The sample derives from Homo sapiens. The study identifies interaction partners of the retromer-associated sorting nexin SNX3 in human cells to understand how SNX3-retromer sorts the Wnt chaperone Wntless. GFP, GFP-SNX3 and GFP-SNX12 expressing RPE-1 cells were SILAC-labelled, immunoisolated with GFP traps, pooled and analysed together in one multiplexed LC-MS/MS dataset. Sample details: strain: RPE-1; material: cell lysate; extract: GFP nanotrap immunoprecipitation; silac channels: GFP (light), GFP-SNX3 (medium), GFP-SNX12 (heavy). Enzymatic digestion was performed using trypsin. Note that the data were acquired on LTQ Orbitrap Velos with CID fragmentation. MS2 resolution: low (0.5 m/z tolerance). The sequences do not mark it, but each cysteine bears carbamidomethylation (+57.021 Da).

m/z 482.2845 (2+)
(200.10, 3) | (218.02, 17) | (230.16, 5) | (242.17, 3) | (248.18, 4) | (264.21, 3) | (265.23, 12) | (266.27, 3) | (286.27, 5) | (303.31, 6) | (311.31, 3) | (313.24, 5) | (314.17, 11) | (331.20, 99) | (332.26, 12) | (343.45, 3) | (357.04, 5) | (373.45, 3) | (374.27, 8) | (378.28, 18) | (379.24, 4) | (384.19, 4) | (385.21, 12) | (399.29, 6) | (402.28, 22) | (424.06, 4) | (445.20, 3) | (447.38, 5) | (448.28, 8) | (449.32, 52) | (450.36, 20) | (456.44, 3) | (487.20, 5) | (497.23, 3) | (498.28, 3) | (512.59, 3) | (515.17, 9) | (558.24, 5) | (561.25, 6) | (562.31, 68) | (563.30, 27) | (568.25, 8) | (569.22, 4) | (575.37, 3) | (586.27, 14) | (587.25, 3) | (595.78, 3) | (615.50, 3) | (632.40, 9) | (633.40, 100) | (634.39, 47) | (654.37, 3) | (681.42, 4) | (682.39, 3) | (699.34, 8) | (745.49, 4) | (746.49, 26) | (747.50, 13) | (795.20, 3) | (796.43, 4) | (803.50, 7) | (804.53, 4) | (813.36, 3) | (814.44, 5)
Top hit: CGLALALNK[Label:2H(4)]
Estimated probability: 99%
Also possible: none found
Chemical formula: C41H70[2H]4N12O12S; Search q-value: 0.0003; Precursor neutral mass: 962.554 Da; Residues the ladder does not order: none
Assigned peaks: b2-H2O+ (200.10) | b2+ (218.02) | y2-NH3+ (248.18) | y2+ (265.23) | b3+ (331.20) | y3+ (378.28) | y3+ isotope (379.24) | b4-H2O+ (384.19) | y8++ or b4+ (402.28) | y4+ (449.32) | y4+ isotope (450.36) | a5+ (487.20) | b5-H2O+ (497.23) | b5+ (515.17) | a6+ (558.24) | y5+ (562.31) | y5+ isotope (563.30) | b6-H2O+ (568.25) | b6+ (586.27) | b6+ isotope (587.25) | y6+ (633.40) | y6+ isotope (634.39) | b7-H2O+ (681.42) | b7+ (699.34) | y7+ (746.49) | y7+ isotope (747.50) | b8-NH3+ (796.43) | y8+ (803.50) | y8+ isotope (804.53) | b8+ (813.36)